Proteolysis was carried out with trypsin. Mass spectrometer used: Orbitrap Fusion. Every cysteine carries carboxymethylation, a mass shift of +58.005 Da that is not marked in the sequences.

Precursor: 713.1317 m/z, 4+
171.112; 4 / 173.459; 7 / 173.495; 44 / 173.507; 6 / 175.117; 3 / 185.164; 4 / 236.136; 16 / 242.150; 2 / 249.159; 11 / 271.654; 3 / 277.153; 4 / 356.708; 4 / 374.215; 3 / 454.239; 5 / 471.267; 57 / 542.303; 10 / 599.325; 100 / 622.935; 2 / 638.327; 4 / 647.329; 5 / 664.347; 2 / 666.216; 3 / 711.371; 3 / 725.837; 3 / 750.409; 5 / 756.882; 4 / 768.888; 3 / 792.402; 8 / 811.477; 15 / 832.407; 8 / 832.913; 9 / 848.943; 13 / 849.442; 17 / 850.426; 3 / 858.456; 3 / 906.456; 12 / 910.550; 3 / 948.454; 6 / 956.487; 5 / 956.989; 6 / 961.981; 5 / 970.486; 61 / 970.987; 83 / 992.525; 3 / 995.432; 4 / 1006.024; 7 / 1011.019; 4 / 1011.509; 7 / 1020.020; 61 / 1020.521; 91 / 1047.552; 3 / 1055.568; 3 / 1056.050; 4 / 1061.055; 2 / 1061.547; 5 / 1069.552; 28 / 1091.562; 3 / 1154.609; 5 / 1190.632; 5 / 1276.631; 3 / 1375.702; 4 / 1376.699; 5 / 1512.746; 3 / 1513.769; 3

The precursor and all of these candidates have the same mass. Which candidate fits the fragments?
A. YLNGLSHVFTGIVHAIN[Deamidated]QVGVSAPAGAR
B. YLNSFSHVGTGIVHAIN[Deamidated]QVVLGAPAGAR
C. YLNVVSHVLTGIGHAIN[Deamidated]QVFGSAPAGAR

YLNSFSHVGTGIVHAIN[Deamidated]QVVLGAPAGAR, labeled B. The counts of b and y ions that match are 10 for A, 25 for B and 9 for C.

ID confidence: 95%
What each peak is: 171.112 int(GI) | 175.117 y1 | 236.136 y5^2 | 242.150 int(LGA) | 249.159 a2 | 271.654 y6^2 | 277.153 b2 | 356.708 y8^2 | 374.215 y4 | 454.239 y5-NH3 | 471.267 y5 | 542.303 y6 | 599.325 y7 | 647.329 b18^3 | 756.882 b14^2 | 792.402 b15^2 | 811.477 y9 | 848.943 b16^2 | 849.442 b16^2 isotope | 858.456 y26^3 | 906.456 b17^2 | 910.550 y10 | 948.454 b8 | 970.486 b18^2 | 970.987 b18^2 isotope | 1011.019 b19-H2O^2 | 1011.509 b19-NH3^2 | 1020.020 b19^2 | 1020.521 b19^2 isotope | 1069.552 b20^2 | 1154.609 b22^2 | 1276.631 b12 | 1375.702 b13 | 1376.699 b13 isotope | 1512.746 b14